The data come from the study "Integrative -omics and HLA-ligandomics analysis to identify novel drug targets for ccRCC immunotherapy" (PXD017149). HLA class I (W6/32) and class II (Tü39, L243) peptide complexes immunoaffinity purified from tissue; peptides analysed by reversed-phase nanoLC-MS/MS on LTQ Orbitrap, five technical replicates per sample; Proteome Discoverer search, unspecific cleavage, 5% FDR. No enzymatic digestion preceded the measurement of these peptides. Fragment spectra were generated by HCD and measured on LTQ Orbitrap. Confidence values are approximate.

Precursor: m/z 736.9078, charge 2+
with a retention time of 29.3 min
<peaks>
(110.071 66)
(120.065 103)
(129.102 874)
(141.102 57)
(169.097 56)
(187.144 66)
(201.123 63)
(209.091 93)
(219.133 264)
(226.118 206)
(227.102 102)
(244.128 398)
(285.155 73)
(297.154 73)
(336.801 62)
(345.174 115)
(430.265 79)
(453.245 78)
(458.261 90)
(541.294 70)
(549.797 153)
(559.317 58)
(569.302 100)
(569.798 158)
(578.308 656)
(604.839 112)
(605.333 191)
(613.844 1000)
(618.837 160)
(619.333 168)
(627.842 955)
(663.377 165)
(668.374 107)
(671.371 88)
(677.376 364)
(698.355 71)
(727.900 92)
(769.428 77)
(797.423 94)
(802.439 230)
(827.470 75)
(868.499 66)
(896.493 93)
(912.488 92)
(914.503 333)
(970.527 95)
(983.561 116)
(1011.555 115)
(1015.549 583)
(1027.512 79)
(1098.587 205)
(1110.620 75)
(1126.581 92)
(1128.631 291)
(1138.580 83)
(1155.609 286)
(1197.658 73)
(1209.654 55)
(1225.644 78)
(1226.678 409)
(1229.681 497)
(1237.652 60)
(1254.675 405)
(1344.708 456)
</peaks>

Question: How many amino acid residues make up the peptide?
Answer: 14 residues.

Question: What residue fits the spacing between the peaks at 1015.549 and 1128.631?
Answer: A residue mass of 113.084, that of leucine or isoleucine (L/I), matches the observed gap of 113.082.

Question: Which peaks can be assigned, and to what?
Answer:
- y1, 120.065
- y2, 219.133
- y7, 671.371
- y8, 827.470
- y9, 914.503
- y10, 1015.549
- y11, 1128.631
- y12, 1229.681
- y13, 1344.708
- b2, 244.128
- b3, 345.174
- b4, 458.261
- b7, 802.439
- b9, 970.527
- b10, 1098.587
- b10^2, 549.797
- b11, 1155.609
- b11^2, 578.308
- b12, 1254.675
- b12^2, 627.842
- b13^2, 677.376
- y2-H2O, 201.123
- y9-H2O, 896.493
- y11-H2O, 1110.620
- b2-H2O, 226.118
- b2-NH3, 227.102
- b5-H2O, 541.294
- b11-NH3, 1138.580
- b11-H2O^2, 569.302
- b11-NH3^2, 569.798
- b12-NH3, 1237.652
- b12-H2O^2, 618.837
- b12-NH3^2, 619.333
- b13-H2O^2, 668.374
- a4, 430.265
- a12, 1226.678
- precursor-H2O^2, 727.900
- internal-PA-CO, 141.102
- internal-PA, 169.097
- internal-QGV, 285.155
- internal-PAQ, 297.154
- internal-PAQGV, 453.245

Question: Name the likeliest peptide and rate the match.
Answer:
1. KDTLTSRPAQGVVT (0.99)

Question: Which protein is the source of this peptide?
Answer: Fibronectin (FN1, P02751), residues 1887 to 1900.

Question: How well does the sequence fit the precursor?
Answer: The computed m/z is 736.9070; the error is therefore +1.1 ppm.

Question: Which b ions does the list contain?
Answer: b2, b3, b4, b7, b9, b10, b11, b12 and b13.

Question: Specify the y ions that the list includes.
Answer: y1, y2, y7, y8, y9, y10, y11, y12 and y13.